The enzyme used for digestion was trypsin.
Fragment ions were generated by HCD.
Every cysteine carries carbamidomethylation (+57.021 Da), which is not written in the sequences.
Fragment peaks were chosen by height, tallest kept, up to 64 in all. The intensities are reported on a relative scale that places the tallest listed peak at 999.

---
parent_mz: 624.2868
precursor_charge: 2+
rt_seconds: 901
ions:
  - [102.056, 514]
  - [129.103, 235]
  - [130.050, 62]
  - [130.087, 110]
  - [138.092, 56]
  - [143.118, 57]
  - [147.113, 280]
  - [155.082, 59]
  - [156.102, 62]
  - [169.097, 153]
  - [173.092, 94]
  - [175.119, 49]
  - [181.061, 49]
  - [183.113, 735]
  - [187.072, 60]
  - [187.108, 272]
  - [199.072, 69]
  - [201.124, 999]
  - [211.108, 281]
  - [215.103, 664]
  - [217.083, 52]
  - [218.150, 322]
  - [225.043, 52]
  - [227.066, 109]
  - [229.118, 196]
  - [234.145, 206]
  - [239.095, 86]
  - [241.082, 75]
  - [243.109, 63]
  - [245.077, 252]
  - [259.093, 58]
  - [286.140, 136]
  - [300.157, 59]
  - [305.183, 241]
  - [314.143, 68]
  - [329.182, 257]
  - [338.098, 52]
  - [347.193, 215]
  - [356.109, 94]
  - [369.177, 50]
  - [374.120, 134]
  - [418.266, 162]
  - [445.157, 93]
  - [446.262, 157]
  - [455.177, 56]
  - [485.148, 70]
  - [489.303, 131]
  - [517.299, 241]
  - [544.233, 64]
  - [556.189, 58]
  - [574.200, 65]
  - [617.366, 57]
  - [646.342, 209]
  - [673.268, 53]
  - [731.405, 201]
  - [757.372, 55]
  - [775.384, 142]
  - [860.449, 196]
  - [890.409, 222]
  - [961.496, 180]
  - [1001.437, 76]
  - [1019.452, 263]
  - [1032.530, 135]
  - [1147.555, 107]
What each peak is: [(201.124, "a(2)"), (102.056, "a(1)"), (218.150, "y(2)"), (211.108, "b(2)-18"), (147.113, "y(1)"), (1019.452, "y(9)"), (329.182, "y(3)-18"), (245.077, "int. ED"), (517.299, "y(5)"), (129.103, "y(1)-18"), (890.409, "y(8)"), (347.193, "y(3)"), (646.342, "y(6)"), (229.118, "b(2)"), (446.262, "y(4)"), (775.384, "y(7)"), (374.120, "int. EDE"), (130.087, "y(1)-17"), (227.066, "int. ED-18"), (356.109, "int. EDE-18"), (445.157, "int. DEEA"), (1001.437, "y(9)-18"), (241.082, "int. EE-18"), (300.157, "int. EAV"), (259.093, "int. EE"), (455.177, "b(4)-18"), (757.372, "y(7)-18"), (217.083, "int. ED-28")]
Peptide call: EVEDEEAVEAK
Estimated confidence: 99%
PTMs: none | Theoretical neutral mass: 1246.5565 Da | Error: +2.0 ppm | Bonds covered: 9 of 10 | Measured neutral mass: 1246.559 Da
Likely also present: VDATENQALASK, charge 2, m/z 623.82; its peaks: b(2) 215.103, y(2) 234.145, b(3) 286.140, y(3) 305.183, y(4) 418.266, y(5) 489.303, y(6) 617.366, y(7) 731.405, y(8) 860.449, y(9) 961.496, y(10) 1032.530, y(11) 1147.555